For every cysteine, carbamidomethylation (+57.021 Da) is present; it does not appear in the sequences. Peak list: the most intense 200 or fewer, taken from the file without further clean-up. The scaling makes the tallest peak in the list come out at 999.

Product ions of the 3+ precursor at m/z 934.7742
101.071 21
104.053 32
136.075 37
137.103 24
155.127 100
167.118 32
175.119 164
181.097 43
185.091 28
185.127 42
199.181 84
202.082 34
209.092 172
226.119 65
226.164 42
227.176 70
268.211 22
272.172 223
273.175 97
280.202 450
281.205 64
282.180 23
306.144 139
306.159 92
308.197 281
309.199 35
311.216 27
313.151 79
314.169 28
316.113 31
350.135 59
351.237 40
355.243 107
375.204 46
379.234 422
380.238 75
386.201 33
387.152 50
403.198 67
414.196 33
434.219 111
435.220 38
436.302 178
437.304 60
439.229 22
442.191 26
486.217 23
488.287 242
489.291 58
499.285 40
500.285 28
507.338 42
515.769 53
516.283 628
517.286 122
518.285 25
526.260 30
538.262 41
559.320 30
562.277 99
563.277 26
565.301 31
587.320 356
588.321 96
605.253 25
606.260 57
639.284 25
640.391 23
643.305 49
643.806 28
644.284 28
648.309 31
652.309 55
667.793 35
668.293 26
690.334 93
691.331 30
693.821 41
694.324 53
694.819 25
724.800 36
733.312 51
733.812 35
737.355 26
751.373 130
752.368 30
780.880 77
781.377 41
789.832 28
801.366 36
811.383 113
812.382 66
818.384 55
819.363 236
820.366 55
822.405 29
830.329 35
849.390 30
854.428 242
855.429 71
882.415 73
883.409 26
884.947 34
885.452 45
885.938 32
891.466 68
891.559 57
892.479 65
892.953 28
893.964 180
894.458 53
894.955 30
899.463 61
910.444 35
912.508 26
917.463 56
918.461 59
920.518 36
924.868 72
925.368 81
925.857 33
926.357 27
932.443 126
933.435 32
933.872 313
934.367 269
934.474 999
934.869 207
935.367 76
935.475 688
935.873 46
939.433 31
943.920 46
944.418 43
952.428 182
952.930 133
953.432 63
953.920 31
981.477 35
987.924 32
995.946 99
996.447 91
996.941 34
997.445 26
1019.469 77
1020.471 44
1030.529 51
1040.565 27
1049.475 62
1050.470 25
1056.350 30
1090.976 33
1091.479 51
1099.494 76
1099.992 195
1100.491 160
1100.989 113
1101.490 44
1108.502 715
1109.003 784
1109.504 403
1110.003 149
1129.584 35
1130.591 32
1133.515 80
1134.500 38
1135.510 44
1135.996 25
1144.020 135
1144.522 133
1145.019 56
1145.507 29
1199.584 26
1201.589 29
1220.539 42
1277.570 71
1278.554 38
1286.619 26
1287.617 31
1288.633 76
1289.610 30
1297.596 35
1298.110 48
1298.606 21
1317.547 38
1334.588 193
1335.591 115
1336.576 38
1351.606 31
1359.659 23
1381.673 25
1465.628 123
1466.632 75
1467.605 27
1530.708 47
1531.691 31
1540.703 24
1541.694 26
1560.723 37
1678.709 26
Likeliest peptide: (-17.03)-QPPPLAPQSPQGGVMGGSNSNQQQQMR (prob. 0.99)
PTMs: cyclisation to pyroglutamate on the N-terminus | Chemical formula: C115H184N38O40S2 | Mass error: +1.2 ppm | Protein match: Transcriptional coactivator YAP1 (YAP1, P46937) | Organism: Homo sapiens
Fragment ions: 1109.003 = y21(2+) M+1, 1108.502 = y21(2+), 516.283 = b5, 379.234 = internal PPLA, 1109.504 = y21(2+) M+2, 587.320 = b6, 308.197 = internal PPL, 488.287 = a5, 1099.992 = y21-NH3(2+), 1334.588 = y12, 952.428 = y18(2+), 209.092 = b2, 175.119 = y1, 1100.491 = y21-NH3(2+) M+1, 1110.003 = y21(2+) M+3, 306.144 = b3, 1144.020 = y22(2+), 952.930 = y18(2+) M+1, 1144.522 = y22(2+) M+1, 932.443 = y7, 1465.628 = y13, 517.286 = b5 M+1, 1335.591 = y12 M+1, 1100.989 = y21-NH3(2+) M+2, 434.219 = y3, 995.946 = y19(2+), 562.277 = y4, 588.321 = b6 M+1, 690.334 = y5, 306.159 = y2, 996.447 = y19(2+) M+1, 1133.515 = y9, 313.151 = internal PQS, 1019.469 = y8, 1099.494 = y21-H2O(2+), 1466.632 = y13 M+1, 380.238 = internal PPLA M+1, 1277.570 = y11, 403.198 = b4, 226.119 = internal PQ, 953.432 = y18(2+) M+2, 899.463 = b9, 489.291 = a5 M+1, 1145.019 = y22(2+) M+2, 733.312 = y13(2+), 375.204 = a4, 943.920 = y18-NH3(2+), 1135.510 = y22-NH3(2+), 1020.471 = y8 M+1, 1101.490 = y21-NH3(2+) M+3, 181.097 = a2, 944.418 = y18-NH3(2+) M+1, 1220.539 = y10, 185.127 = internal LA, 538.262 = internal PQSPQ, 435.220 = y3 M+1, 724.800 = y13-NH3(2+), 801.366 = y6-NH3, 733.812 = y13(2+) M+1, 309.199 = internal PPL M+1, 667.793 = y12(2+), 996.941 = y19(2+) M+2, 202.082 = internal SN, 104.053 = Imm-M, 691.331 = y5 M+1, 559.320 = a6, 185.091 = internal SP, 668.293 = y12(2+) M+1, 563.277 = y4 M+1, 997.445 = y19(2+) M+3, 639.284 = y11(2+), 518.285 = b5 M+2, 282.180 = internal PLA, 439.229 = internal PQGGV, 101.071 = Imm-Q

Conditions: Biological source: Homo sapiens. Experimental condition: material: cells; strain: 143B.TK- and its rho0 derivative (mixed); method: SILAC labelling, Q Exactive; silac mix: rho0 cells versus parental 143B.TK- cells. Digested with trypsin. Spectra were acquired by HCD fragmentation.